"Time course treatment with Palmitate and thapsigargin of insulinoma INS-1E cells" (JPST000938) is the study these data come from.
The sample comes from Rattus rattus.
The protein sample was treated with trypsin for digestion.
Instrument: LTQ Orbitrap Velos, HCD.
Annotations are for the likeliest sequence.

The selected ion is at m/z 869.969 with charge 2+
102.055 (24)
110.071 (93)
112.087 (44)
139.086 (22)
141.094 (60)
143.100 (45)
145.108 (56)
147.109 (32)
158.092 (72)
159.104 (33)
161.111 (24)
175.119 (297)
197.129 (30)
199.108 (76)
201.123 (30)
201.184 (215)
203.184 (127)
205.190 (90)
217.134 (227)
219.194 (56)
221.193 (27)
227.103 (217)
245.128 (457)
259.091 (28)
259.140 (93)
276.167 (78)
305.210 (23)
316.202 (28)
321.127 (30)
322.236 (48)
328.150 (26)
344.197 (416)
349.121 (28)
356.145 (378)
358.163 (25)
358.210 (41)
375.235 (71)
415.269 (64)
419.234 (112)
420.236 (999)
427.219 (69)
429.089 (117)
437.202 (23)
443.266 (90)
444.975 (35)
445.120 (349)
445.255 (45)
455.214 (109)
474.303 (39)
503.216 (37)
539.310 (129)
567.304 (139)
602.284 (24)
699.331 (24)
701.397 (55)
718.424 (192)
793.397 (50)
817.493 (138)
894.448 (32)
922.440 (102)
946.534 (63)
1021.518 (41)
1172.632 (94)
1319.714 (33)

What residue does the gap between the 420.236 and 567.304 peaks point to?
That is a gap of 147.068, so it matches phenylalanine (F) (residue mass 147.068).

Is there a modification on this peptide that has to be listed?
Yes. Modification entry: an iTRAQ 8-plex tag on the N-terminus.

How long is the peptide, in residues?
Number of residues: 12.

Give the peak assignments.
b1 420.24
internal-VPF 344.20
internal-PEE 356.15
y1 175.12
y6 718.42
b2 567.30
y7 817.49
a2 539.31
internal-PEEV 455.21
b5 922.44
y10 1172.63
y2-NH3 259.14
internal-VPFV 443.27
y2 276.17
y1-NH3 158.09
y3 375.24
y8 946.53
y6-NH3 701.40
b4 793.40
R-NH3 immonium 112.09
b6 1021.52
y3-NH3 358.21
y4 474.30
internal-FPEE 503.22
a5 894.45
internal-EEV 358.16
E immonium 102.06
internal-PEEVPF 699.33
intact tag 305.21

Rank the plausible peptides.
(+304.21)-DFPEEVPFVVTR - 0.99

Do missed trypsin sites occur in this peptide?
It has none.